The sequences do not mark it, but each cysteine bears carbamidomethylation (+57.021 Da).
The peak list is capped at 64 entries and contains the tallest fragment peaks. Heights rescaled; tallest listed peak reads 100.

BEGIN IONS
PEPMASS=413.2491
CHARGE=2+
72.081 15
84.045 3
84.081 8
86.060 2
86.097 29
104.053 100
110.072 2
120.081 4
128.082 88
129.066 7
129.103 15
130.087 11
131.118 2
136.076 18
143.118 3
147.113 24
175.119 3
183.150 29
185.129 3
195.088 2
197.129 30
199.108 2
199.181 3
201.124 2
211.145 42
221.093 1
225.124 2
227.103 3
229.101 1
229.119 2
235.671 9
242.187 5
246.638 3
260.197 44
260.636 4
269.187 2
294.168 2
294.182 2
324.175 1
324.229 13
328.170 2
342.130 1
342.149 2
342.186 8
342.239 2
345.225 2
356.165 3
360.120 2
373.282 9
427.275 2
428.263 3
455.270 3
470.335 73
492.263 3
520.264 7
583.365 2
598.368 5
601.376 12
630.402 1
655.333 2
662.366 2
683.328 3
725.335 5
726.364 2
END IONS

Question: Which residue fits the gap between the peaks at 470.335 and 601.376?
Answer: gap=131.041; residue=methionine (M); residue mass=131.040

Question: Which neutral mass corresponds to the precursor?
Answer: Evaluating 2 × (m/z − 1.00728) gives 824.484 Da.

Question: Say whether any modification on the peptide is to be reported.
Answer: Yes, the peptide carries cyclisation to pyroglutamate on the N-terminus.

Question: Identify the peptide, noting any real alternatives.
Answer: (-18.01)-EIMPIIK
Confidence: 99%
Other possibilities: -

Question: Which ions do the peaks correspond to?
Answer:
- a(1), 84.05
- immonium K-NH3, 84.08
- immonium L/I, 86.10
- immonium M, 104.05
- y(1)-H2O, 129.10
- y(1)-NH3, 130.09
- y(1), 147.11
- int(PI-CO), 183.15
- a(2), 197.13
- int(PI), 211.15
- b(2), 225.12
- int(MP), 229.10
- y(4)^2, 235.67
- y(2)-H2O, 242.19
- y(2), 260.20
- int(PII), 324.23
- a(3), 328.17
- int(IMP), 342.19
- b(3), 356.17
- y(3), 373.28
- int(IMPI), 455.27
- y(4), 470.34
- y(5), 601.38